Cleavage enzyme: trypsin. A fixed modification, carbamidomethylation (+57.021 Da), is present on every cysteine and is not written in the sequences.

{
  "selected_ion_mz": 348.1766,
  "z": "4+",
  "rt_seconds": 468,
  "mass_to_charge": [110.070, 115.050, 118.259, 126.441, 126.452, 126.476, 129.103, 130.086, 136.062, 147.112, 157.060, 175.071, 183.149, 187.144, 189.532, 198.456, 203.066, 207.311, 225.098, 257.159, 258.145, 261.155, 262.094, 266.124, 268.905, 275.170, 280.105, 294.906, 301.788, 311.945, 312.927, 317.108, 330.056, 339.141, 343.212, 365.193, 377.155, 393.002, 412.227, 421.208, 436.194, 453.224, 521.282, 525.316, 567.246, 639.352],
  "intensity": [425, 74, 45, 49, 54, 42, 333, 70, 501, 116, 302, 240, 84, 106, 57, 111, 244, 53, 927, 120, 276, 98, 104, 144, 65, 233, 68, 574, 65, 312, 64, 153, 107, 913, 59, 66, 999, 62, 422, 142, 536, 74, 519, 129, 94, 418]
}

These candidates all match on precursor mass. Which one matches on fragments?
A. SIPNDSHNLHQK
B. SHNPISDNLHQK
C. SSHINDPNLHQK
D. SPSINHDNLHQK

B - SHNPISDNLHQK.

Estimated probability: 99%
Explained peaks: y1 147.11; y2 275.17; y3 412.23; y4 525.32; y5 639.35; y7^2 421.21; b2 225.10; b3 339.14; b4 436.19; y1-18 129.10; y1-17 130.09; y2-18 257.16; y2-17 258.15; internal SD-28 175.07; internal SD 203.07; internal HQ 266.12; internal SDN 317.11; internal NLH 365.19; immonium H 110.07